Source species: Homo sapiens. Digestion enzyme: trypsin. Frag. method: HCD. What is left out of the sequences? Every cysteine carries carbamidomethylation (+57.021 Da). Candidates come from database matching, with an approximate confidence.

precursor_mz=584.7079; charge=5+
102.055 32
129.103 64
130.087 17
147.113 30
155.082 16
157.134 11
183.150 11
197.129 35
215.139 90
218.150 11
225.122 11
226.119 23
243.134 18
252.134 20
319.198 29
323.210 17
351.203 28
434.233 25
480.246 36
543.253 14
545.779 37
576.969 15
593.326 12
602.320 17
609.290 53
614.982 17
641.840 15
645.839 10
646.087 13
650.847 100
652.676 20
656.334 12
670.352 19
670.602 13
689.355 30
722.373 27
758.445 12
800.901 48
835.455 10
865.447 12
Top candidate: ELPPGVEELLNKGQDPLADRGEKDTAK
ID confidence: 0.99
Chemical formula: C125H207N35O45
Intensity explained: 74%
Species: Homo sapiens
Residues the ladder does not order: E1-L2, P3-V6, E8-L9, G13-D15, A18-D24
Peak annotations:
102.055 a1
129.103 y1-H2O
130.087 y1-NH3
147.113 y1
155.082 internal PG
215.139 a2
218.150 y2
225.122 b2-H2O
243.134 b2
252.134 internal PPG
319.198 y3
351.203 internal PPGV
480.246 internal PPGVE
545.779 y10++
576.969 y16+++
593.326 b6
602.320 y11++
609.290 internal PPGVEE
614.982 y17+++
641.840 y12-H2O++
650.847 y12++
652.676 y18+++
722.373 b7
800.901 y15++